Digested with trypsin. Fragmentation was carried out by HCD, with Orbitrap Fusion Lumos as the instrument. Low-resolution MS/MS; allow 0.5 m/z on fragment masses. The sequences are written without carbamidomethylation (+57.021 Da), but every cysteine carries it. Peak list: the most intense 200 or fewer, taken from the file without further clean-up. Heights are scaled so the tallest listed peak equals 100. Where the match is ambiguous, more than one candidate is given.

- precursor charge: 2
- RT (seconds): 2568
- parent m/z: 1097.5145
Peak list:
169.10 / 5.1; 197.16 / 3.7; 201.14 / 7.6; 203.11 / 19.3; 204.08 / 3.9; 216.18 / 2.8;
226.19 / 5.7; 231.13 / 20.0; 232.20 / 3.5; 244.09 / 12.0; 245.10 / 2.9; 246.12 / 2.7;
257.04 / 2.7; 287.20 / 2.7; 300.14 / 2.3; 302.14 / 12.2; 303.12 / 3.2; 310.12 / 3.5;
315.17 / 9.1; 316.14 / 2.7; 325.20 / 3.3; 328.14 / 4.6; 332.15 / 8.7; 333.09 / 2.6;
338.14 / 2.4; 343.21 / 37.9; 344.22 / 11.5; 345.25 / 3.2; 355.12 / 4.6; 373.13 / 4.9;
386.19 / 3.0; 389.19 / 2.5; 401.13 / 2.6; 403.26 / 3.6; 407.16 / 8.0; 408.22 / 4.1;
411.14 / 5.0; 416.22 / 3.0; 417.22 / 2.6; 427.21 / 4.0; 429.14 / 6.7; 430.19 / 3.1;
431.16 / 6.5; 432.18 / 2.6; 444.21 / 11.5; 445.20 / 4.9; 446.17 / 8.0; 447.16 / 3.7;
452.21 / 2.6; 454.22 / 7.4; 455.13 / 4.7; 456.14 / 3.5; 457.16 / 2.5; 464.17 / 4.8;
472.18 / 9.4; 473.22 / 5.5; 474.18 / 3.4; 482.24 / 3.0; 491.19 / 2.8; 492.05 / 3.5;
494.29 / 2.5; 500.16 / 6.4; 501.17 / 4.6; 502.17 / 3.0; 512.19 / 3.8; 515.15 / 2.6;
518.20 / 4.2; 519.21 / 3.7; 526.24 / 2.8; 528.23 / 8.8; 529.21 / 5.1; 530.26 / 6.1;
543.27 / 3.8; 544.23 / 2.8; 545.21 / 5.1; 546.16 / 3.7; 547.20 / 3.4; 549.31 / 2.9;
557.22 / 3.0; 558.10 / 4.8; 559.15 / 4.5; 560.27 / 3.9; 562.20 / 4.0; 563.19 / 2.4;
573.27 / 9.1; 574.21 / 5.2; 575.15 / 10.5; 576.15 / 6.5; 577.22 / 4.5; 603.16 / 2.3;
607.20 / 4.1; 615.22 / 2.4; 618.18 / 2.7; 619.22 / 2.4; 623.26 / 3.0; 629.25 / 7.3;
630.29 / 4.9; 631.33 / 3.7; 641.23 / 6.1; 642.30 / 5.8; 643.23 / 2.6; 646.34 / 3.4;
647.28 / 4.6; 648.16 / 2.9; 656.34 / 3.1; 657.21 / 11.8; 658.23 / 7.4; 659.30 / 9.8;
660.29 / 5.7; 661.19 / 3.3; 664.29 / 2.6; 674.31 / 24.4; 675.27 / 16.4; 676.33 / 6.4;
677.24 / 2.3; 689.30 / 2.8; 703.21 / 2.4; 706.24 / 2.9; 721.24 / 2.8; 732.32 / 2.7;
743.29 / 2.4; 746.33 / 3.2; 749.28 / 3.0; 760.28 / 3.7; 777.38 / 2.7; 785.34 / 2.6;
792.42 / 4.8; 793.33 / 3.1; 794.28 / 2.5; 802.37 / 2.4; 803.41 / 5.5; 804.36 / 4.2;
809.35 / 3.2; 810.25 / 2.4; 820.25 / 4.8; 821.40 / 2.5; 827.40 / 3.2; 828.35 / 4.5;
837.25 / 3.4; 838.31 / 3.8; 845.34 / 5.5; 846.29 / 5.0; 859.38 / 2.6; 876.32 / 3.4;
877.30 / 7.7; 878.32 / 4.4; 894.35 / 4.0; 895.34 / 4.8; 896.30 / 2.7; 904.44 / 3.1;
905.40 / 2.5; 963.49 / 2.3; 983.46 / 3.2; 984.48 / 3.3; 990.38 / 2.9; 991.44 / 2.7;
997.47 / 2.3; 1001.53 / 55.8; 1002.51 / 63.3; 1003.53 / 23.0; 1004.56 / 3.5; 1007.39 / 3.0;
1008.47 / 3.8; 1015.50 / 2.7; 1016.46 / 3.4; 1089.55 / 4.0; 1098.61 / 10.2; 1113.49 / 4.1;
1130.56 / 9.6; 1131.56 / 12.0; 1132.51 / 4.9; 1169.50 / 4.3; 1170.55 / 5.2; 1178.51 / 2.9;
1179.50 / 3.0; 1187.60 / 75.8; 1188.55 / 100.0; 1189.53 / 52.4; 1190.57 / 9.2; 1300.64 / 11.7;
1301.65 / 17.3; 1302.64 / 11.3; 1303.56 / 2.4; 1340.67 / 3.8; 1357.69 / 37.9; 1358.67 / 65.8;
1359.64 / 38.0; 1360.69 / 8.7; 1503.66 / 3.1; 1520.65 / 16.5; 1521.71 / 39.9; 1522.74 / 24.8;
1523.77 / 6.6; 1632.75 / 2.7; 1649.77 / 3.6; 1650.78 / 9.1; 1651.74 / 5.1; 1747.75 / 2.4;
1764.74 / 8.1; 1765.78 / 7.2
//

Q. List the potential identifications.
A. VMAENEYGIGEPTETTEPVK
Reliability: 98%

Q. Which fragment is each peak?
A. 343.21 = y3, 472.18 = y4, 573.27 = y5, 803.41 = y7, 904.44 = y8, 1001.53 = y9, 1130.56 = y10, 1187.60 = y11, 1300.64 = y12, 1357.69 = y13, 1649.77 = y15, 231.13 = b2, 302.14 = b3, 431.16 = b4, 545.21 = b5, 837.25 = b7, 894.35 = b8, 1007.39 = b9, 325.20 = y3-18, 454.22 = y4-18, 983.46 = y9-18, 984.48 = y9-17, 1113.49 = y10-17, 1170.55 = y11-17, 1340.67 = y13-17, 1632.75 = y15-17, 528.23 = b5-17, 657.21 = b6-17, 820.25 = b7-17, 876.32 = b8-18, 877.30 = b8-17, 990.38 = b9-17, 203.11 = a2, 403.26 = a4, 809.35 = a7, 674.31 = b6 or y6, 1520.65 = b14 or y14, 432.18 = b4 isotope, 821.40 = b7-17 isotope, 878.32 = b8-17 isotope

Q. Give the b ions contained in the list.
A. b2, b3, b4, b5, b7, b8 and b9.

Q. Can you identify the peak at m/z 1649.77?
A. mz=1649.77; ion=y15; description=the last 15 residues (EYGIGEPTETTEPVK), charge 1+

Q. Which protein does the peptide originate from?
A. Titin (TTN, Q8WZ42), residues 21868 to 21887.

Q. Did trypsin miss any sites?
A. Zero.